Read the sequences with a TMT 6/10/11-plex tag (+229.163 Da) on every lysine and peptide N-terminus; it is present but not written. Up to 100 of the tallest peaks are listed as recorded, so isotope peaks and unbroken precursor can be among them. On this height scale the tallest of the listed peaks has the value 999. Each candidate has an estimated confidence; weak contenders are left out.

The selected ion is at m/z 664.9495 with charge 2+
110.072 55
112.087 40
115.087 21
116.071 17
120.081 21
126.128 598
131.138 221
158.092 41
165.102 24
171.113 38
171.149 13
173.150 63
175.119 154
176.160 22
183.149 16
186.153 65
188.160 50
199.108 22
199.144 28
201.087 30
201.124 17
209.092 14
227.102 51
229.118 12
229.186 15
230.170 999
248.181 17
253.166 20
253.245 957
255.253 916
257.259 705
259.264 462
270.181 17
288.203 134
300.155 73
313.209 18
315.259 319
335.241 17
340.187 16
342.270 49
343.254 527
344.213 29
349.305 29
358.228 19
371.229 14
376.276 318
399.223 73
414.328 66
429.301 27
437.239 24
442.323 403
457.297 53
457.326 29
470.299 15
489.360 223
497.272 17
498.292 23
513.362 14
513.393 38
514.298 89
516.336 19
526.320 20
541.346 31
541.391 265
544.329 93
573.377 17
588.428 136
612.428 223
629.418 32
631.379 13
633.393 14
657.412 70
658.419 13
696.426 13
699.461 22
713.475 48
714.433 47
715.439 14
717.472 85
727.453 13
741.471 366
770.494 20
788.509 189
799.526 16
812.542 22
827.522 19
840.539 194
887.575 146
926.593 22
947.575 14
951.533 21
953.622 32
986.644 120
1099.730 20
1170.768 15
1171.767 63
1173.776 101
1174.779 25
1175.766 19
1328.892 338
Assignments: 376.276 is y1 +K, 489.360 is y2 +I, 588.428 is y3 +V, 717.472 is y4 +E, 788.509 is y5 +A, 887.575 is y6 +V, 986.644 is y7 +V, 343.254 is b1 +I, 442.323 is b2 +V, 541.391 is b3 +V, 612.428 is b4 +A, 741.471 is b5 +E, 840.539 is b6 +V, 953.622 is b7 +I, 699.461 is y4-H2O, 770.494 is y5-H2O, 315.259 is a1, 414.328 is a2, 513.393 is a3, 713.475 is a5, 812.542 is a6, 1328.892 is parent, 270.181 is internal VVA, 300.155 is internal VAE, 399.223 is internal VVAE, 230.170 is tag ion, 126.128 is reporter, 131.138 is reporter
Candidates, best first:
1. IVVAEVIK (very high, 99%)
PTMs: only the fixed ones | Molecular formula: C57[13C]8H115N11[15N]2O15 | Cleavages seen: 7 of 7 | Order taken from the database: none

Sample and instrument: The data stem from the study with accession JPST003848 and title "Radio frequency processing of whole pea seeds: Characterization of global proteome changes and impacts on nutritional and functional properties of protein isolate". The material is from Lathyrus oleraceus subsp. oleraceus. Recorded for this sample: material: seed protein isolate. The proteins were cleaved with trypsin. MS used: Q Exactive.